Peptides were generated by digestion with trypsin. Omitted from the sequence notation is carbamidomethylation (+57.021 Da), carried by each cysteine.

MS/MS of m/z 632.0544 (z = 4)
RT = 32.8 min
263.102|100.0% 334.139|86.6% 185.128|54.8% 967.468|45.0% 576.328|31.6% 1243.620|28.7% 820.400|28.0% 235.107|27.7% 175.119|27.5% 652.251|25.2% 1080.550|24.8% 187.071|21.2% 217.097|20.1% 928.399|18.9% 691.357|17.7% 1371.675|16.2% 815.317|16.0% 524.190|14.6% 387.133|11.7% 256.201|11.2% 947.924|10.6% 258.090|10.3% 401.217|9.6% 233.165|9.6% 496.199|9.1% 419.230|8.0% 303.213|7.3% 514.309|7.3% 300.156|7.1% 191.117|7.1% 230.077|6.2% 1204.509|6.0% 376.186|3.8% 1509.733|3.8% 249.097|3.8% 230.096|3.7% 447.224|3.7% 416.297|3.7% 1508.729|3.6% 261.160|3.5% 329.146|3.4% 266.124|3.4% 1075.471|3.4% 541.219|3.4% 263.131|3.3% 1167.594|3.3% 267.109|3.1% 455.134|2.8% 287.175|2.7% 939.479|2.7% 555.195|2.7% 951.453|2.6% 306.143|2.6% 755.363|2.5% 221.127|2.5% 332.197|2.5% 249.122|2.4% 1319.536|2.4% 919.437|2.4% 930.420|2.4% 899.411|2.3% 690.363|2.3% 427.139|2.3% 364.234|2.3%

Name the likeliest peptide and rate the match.
1) ALFDALPCEHQYLFEDCLKR	confident

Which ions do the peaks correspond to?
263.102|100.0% [?] 334.139|86.6% [FDA internal] 185.128|54.8% [b2] 967.468|45.0% [y7] 576.328|31.6% [y4] 1243.620|28.7% [y9] 820.400|28.0% [y6] 235.107|27.7% [?] 175.119|27.5% [y1] 652.251|25.2% [PCEHQ internal] 1080.550|24.8% [y8] 187.071|21.2% [?] 217.097|20.1% [?] 928.399|18.9% [?] 691.357|17.7% [y5] 1371.675|16.2% [y10] 815.317|16.0% [PCEHQY internal] 524.190|14.6% [PCEH internal] 387.133|11.7% [PCE internal] 256.201|11.2% [?] 947.924|10.6% [y14^2+] 258.090|10.3% [?] 401.217|9.6% [?] 233.165|9.6% [?] 496.199|9.1% [?] 419.230|8.0% [a4] 303.213|7.3% [y2] 514.309|7.3% [?] 300.156|7.1% [DAL internal] 191.117|7.1% [?] 230.077|6.2% [?] 1204.509|6.0% [?] 376.186|3.8% [LFD internal] 1509.733|3.8% [y11 13C] 249.097|3.8% [?] 230.096|3.7% [?] 447.224|3.7% [b4] 416.297|3.7% [y3] 1508.729|3.6% [y11] 261.160|3.5% [?] 329.146|3.4% [?] 266.124|3.4% [?] 1075.471|3.4% [?] 541.219|3.4% [?] 263.131|3.3% [?] 1167.594|3.3% [?] 267.109|3.1% [?] 455.134|2.8% [?] 287.175|2.7% [?] 939.479|2.7% [?] 555.195|2.7% [CEHQ internal] 951.453|2.6% [?] 306.143|2.6% [?] 755.363|2.5% [?] 221.127|2.5% [?] 332.197|2.5% [b3] 249.122|2.4% [?] 1319.536|2.4% [?] 919.437|2.4% [?] 930.420|2.4% [?] 899.411|2.3% [y13^2+] 690.363|2.3% [?] 427.139|2.3% [CEH internal] 364.234|2.3% [?]

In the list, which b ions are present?
b2, b3 and b4.